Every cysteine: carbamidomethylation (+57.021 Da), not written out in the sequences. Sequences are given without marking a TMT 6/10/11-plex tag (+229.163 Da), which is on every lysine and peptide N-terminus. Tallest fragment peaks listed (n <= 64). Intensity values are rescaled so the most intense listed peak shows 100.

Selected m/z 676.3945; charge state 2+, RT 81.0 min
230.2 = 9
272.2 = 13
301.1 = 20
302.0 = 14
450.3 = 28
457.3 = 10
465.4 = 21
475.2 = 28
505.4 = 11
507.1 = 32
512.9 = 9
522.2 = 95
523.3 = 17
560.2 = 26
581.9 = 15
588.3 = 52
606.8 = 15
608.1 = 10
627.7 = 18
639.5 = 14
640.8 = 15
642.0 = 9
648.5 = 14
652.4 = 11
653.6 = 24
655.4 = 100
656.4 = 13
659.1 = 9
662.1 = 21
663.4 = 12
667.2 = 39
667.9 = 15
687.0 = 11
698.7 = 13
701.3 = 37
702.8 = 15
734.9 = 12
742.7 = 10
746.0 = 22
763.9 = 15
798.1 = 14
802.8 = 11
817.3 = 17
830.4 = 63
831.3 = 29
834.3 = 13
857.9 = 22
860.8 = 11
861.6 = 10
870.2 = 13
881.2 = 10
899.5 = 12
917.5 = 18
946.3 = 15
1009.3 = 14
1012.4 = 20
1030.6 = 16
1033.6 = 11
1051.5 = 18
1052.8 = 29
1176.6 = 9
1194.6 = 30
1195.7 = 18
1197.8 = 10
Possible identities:
* ASSILESLFR (confident, 99%)
Modifications: only the fixed ones; Formula: C58[13C]4H103N14[15N]O18; Precursor mass error: +2.5 ppm; Backbone bonds with an ion: 7 of 9; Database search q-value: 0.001; Protein: Ubiquitin carboxyl-terminal hydrolase 24 (USP24, Q9UPU5); Location: 1154-1163; Protein's organism: Homo sapiens; Measured neutral mass: 1350.774 Da; Cleavage: one end was not made by the enzyme
Fragment matches: 301.1: b1; 457.3: b3-H2O; 475.2: b3; 522.2: y4; 523.3: y4 isotope; 588.3: b4; 667.2: precursor-H2O 2+; 701.3: b5; 830.4: b6; 831.3: b6 isotope; 899.5: b7-H2O; 917.5: b7; 1030.6: b8; 1051.5: y9

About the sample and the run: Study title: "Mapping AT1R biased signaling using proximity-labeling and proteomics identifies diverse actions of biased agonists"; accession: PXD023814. In terms of species, the sample is from Homo sapiens. Digestion was done with trypsin. MS2 fragmentation method: CID. Fragment masses are of low resolution, good to about 0.5 m/z.